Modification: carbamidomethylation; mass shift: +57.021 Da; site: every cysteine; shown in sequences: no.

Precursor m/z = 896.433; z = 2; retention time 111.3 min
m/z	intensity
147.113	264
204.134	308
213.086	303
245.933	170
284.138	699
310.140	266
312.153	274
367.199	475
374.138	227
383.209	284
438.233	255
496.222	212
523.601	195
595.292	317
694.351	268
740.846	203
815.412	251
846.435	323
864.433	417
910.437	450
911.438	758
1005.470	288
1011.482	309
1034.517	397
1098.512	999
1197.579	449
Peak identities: {"y10": 1098.512, "int PW": 284.138, "y3": 367.199, "y8": 910.437, "y11": 1197.579, "b8-H2O": 864.433, "y10-CH4SO": 1034.517, "y8-CH4SO": 846.435, "b5": 595.292, "y9": 1011.482, "y2": 204.134, "int PD": 213.086, "int PWV": 383.209, "b3": 312.153, "b6": 694.351, "int PDP": 310.140, "y1": 147.113, "y4": 438.233, "int PEM[Oxidation]": 374.138, "int PDPW": 496.222, "y13^2": 740.846}
Proposed peptides:
  VPDPWVSTPEM[Oxidation]VAYGK [0.99]
Elemental formula: C82H122N18O25S | Calculated monoisotopic mass: 1790.8549 Da | Share of listed intensity explained: 82% | Taxon: Bdellovibrio bacteriovorus | Neutral mass: 1790.851 Da | Residues the ladder does not order: V1-D3, P4-W5, P9-V12

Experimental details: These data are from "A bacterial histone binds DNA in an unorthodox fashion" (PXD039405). Recorded for this sample: organism: Bdellovibrio bacteriovorus; material: cells; extract: whole cell extract; method: Q Exactive, HCD, 120 min gradient. Protein cleavage by trypsin. Ion dissociation was performed by HCD.